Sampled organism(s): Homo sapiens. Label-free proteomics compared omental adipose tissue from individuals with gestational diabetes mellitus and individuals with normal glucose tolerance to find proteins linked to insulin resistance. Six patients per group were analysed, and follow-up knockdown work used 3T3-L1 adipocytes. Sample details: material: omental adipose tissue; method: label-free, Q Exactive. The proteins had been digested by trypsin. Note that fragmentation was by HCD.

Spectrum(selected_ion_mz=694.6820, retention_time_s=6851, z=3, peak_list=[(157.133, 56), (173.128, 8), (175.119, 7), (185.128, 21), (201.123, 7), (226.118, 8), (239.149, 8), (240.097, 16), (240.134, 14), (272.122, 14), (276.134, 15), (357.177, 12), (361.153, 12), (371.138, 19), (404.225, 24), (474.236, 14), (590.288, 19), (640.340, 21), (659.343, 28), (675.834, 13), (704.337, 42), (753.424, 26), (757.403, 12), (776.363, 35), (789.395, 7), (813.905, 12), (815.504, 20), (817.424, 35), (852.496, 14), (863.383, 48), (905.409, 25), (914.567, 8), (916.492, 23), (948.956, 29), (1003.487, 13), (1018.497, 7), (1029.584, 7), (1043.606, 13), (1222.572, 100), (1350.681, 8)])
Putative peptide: AIGDVFQKPYVSGEADAASR picked at isotope +1 (fairly high)
Modified residues: none
Explained intensity: 49%
Bonds covered: 9 of 19
Source protein: Protein phosphatase 1F (PPM1F, P49593)
Location: 327-346
Measured neutral mass: 2081.024 Da (M+1 peak)
Fragment annotation: 157.13 (a(2)); 175.12 (y(1)); 185.13 (b(2)); 272.12 (int GDV); 276.13 (int FQ); 357.18 (b(4)); 404.23 (y(4)); 590.29 (y(6)); 675.83 (y(13)^2); 776.36 (y(8)); 863.38 (y(9)); 948.96 (y(18)^2); 1222.57 (y(12)); 1350.68 (y(13))